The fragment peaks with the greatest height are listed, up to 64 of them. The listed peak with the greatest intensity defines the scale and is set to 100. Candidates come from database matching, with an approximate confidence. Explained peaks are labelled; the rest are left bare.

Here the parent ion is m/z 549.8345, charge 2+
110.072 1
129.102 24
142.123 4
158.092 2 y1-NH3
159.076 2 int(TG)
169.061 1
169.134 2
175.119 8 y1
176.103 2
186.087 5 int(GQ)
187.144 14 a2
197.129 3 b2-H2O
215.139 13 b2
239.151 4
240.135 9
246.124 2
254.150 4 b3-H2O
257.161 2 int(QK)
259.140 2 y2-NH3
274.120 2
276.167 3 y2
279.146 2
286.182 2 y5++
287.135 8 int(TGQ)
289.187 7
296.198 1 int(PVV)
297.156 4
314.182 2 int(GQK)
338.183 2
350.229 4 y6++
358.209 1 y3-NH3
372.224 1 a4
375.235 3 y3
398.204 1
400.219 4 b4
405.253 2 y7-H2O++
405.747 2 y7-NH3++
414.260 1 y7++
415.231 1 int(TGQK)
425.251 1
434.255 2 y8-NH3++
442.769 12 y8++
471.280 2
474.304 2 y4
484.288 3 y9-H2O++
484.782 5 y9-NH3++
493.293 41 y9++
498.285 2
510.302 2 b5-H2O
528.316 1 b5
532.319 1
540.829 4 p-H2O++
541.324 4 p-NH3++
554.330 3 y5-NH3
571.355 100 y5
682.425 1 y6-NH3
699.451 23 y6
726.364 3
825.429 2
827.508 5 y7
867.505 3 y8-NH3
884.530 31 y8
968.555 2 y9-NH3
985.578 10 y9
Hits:
#1 ITGQKPVVTR (confidence 99%)
Modifications: none
Precursor mass error: -1.1 ppm
Share of listed intensity explained: 82%
Backbone bonds with an ion: 9 of 9
Neutral mass: 1097.654 Da

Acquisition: Digestion protease: trypsin. Instrument: Orbitrap Exploris 480 (fragmentation by HCD).